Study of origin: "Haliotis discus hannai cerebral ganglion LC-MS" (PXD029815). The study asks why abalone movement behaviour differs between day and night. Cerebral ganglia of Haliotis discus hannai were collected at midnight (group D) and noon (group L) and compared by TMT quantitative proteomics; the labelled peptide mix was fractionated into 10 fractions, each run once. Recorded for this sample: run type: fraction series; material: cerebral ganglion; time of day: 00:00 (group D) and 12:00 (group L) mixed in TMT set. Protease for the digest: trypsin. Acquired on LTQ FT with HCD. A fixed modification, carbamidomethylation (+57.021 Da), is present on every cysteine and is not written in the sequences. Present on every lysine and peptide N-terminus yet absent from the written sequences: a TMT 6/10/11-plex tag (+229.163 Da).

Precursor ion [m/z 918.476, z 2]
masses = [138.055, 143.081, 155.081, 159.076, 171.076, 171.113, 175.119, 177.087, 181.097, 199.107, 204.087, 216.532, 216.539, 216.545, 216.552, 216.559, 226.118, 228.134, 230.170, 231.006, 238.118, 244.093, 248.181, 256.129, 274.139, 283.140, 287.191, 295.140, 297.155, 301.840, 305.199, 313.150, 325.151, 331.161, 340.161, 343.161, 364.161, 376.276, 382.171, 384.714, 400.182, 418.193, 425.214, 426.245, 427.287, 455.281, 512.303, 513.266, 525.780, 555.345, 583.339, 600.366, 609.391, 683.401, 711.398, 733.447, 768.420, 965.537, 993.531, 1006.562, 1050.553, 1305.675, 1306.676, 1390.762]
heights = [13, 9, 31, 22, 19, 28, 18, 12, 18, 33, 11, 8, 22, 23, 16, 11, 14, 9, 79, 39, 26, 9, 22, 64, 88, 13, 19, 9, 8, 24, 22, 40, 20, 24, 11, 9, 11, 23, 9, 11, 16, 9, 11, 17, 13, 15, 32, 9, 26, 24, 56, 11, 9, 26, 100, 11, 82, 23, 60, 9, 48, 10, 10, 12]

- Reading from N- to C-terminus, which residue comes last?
  Glycine, i.e. G.

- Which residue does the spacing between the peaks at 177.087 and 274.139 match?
  The two peaks differ by 97.052; this matches proline (P), residue mass 97.053.

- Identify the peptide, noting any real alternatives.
  - GPAGAQGPQGPTGLSGPTG, probability 99%

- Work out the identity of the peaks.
  y2 = 177.09, y3 = 274.14, y4 = 331.16, y5 = 418.19, b1 = 287.19, b3 = 455.28, b4 = 512.30, b5 = 583.34, b6 = 711.40, b7 = 768.42, b9 = 993.53, b10 = 1050.55, b13 = 1305.68, y2-H2O = 159.08, y3-H2O = 256.13, y4-H2O = 313.15, y5-H2O = 400.18, y6-H2O = 513.27, a3 = 427.29, a5 = 555.35, a6 = 683.40, a9 = 965.54, int GP = 155.08, int GL = 171.11, int PT-H2O = 181.10, int PT = 199.11, int PQ = 226.12, int QGP = 283.14, int PAGA = 297.16, int GPQG = 340.16, int SGPT = 343.16, int PAGAQ = 425.21, tag ion = 230.17, b13 isotope = 1306.68

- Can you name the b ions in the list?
  b1, b3, b4, b5, b6, b7, b9, b10 and b13.